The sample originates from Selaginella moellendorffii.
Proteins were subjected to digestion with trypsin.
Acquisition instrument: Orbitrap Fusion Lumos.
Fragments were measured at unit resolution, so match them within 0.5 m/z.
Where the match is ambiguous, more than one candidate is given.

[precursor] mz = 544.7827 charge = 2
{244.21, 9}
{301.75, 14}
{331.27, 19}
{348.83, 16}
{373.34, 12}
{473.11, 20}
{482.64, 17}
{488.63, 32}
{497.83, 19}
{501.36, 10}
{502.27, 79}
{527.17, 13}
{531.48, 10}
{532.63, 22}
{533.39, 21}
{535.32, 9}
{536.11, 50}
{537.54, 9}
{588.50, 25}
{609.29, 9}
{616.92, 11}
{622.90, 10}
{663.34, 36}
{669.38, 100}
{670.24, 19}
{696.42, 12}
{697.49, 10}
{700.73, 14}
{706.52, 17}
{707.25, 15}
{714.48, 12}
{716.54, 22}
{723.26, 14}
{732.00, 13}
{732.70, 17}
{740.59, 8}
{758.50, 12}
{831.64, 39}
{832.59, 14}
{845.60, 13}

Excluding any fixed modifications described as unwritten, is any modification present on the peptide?
No reportable modification.

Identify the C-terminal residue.
Residue: lysine (K).

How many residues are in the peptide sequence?
Residue count: 11.

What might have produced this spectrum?
SGLDQGSLSPK
Chance of being right: 0.99

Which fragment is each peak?
244.21	y2
331.27	y3
373.34	b4
473.11	y9(2+)
501.36	b5
531.48	y5
536.11	precursor-18(2+)
588.50	y6
716.54	y7
740.59	b8-18
758.50	b8
831.64	y8
832.59	y8 isotope
845.60	b9